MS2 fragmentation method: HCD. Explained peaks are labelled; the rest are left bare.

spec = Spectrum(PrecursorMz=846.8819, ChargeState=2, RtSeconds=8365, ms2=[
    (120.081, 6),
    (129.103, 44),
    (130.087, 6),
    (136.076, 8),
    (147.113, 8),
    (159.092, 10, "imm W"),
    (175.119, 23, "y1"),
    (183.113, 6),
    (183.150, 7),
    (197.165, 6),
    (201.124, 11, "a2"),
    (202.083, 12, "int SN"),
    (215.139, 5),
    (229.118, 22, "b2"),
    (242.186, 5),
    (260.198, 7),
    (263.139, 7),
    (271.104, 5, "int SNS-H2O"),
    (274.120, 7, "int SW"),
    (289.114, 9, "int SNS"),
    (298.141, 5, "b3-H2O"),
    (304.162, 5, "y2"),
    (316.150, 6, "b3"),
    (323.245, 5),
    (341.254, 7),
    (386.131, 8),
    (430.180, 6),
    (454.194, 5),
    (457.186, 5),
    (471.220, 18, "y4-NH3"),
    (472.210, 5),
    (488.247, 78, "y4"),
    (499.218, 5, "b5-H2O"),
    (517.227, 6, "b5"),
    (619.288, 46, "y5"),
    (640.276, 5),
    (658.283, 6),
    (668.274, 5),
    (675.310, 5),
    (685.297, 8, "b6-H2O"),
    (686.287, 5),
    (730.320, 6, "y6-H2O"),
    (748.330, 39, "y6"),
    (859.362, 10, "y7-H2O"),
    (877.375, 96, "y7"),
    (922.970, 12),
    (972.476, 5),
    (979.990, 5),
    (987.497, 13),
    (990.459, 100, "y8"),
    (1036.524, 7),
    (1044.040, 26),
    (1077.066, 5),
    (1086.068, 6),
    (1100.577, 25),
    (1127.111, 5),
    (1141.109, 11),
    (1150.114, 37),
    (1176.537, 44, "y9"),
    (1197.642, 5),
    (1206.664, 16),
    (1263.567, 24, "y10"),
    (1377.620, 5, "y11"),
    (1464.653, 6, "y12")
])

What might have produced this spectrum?
LDSNSWIEEMPSER (prob. 99%)

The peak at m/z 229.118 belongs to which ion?
m/z: 229.118 | Ion: b2 | Description: the first 2 residues (LD), charge 1+